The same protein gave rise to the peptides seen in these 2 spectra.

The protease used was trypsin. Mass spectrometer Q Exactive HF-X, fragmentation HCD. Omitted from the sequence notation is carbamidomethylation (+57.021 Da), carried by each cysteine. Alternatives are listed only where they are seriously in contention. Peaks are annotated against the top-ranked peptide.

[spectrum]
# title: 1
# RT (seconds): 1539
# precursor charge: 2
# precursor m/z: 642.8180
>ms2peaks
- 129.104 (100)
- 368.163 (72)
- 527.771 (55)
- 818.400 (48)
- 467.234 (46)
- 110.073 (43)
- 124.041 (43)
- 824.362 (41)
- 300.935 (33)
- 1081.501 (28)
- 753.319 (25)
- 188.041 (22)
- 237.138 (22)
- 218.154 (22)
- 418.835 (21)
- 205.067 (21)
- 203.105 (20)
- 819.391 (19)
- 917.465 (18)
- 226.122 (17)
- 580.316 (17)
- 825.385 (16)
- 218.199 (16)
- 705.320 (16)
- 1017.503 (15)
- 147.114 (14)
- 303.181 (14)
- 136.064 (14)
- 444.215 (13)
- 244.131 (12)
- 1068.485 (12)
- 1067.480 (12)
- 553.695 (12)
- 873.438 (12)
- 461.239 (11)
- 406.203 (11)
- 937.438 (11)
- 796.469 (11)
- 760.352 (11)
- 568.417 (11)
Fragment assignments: 218.154 [y2 +KA], 461.239 [y4 +QD], 705.320 [y6 +ED], 818.400 [y7 +I], 917.465 [y8 +V], 527.771 [y9++ +H], 368.163 [b3 +TEH], 467.234 [b4 +V], 580.316 [b5 +I], 1067.480 [b9], 444.215 [y4-NH3], 203.105 [a2], 110.073 [immonium H], 1068.485 [b9 isotope]
Best match: TEHVIEDQDKA, 99%

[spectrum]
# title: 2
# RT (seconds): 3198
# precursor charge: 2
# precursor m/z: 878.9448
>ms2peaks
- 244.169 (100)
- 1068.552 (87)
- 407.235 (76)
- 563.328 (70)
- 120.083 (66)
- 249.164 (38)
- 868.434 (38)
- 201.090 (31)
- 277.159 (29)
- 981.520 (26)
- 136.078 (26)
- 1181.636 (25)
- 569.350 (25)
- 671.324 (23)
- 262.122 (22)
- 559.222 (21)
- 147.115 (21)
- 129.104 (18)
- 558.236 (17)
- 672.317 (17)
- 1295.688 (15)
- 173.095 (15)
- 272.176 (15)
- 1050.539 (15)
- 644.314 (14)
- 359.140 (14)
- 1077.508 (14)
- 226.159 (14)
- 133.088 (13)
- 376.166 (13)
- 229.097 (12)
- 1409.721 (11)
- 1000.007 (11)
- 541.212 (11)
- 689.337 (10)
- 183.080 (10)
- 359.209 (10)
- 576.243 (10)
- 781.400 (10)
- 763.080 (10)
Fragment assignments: 147.115 [y1 +K], 244.169 [y2 +P], 407.235 [y3 +Y], 563.328 [y5 +GV], 781.400 [y6 +W[+31.9898]], 868.434 [y7 +S], 981.520 [y8 +L], 1068.552 [y9 +S], 1181.636 [y10 +L], 1295.688 [y11 +N], 1409.721 [y12 +N], 201.090 [b2 +EA], 689.337 [b6], 129.104 [y1-H2O], 226.159 [y2-H2O], 1050.539 [y9-H2O], 183.080 [b2-H2O], 558.236 [b5-H2O], 559.222 [b5-NH3], 671.324 [b6-H2O], 173.095 [a2], 229.097 [int(NN)], 262.122 [int(FN)], 376.166 [int(FNN)], 120.083 [immonium F], 136.078 [immonium Y]
Best match: EAFNNLSLSW[+31.9898]GVYPK, 90%

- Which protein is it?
  Pyruvate kinase (pyk, A0A1D2LXA8, Brochothrix thermosphacta).

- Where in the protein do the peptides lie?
  TEHVIEDQDKA (336-346), EAFNNLSLSWGVYPK (406-420).

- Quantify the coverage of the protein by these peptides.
  Out of 474 residues, 26; that is 5%.